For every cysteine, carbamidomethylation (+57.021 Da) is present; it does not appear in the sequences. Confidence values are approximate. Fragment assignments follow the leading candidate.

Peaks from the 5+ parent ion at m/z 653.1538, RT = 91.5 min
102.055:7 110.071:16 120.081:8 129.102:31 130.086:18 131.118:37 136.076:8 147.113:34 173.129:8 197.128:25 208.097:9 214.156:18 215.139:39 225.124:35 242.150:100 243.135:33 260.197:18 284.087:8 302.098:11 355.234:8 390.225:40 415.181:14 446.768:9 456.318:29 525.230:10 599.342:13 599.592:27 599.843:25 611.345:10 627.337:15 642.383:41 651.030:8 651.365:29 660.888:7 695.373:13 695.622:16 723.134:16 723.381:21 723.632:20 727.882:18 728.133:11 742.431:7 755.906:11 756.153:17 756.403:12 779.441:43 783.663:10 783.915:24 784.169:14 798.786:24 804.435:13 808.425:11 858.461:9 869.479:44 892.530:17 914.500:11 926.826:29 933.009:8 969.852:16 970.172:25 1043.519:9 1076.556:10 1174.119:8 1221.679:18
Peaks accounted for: 102.055 -> imm(E), 110.071 -> imm(H), 120.081 -> imm(F), 129.102 -> y1-18, 130.086 -> y1-17, 147.113 -> y1, 197.128 -> internal PV, 214.156 -> a2, 215.139 -> internal IE-28, 225.124 -> b2-17, 242.150 -> b2, 243.135 -> internal IE, 260.197 -> y2, 284.087 -> internal EGD-18, 302.098 -> internal EGD, 355.234 -> b3, 390.225 -> y7^2, 415.181 -> internal IEGD, 446.768 -> y8^2, 456.318 -> y4, 611.345 -> y11^2, 642.383 -> y6, 660.888 -> y12^2, 779.441 -> y7, 798.786 -> y21^3, 804.435 -> y15^2, 869.479 -> y23^3, 892.530 -> y8, 926.826 -> y25^3, 933.009 -> y17^2, 969.852 -> y26^3, 1221.679 -> y11
Proposed peptide: IQIEGDPDFRLIKEGETVTEVIHGEPVIK
Confidence in the match: 99%
Mods: none | Molecular formula: C146H237N37O47 | Mass error: +1.0 ppm | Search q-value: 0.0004 | Protein match: Periostin (Postn, Q62009) | Protein's organism: Mus musculus

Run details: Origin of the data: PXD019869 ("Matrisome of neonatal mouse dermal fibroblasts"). Species sampled: Mus musculus. The sample: material: extracellular matrix deposited by neonatal dermal fibroblasts; genotype: Spag17 heterozygous; extract: decellularized matrix, urea solubilized, deglycosylated, Lys-C/trypsin digest. Peptides were generated by digestion with trypsin. The spectra were recorded on LTQ Orbitrap Velos.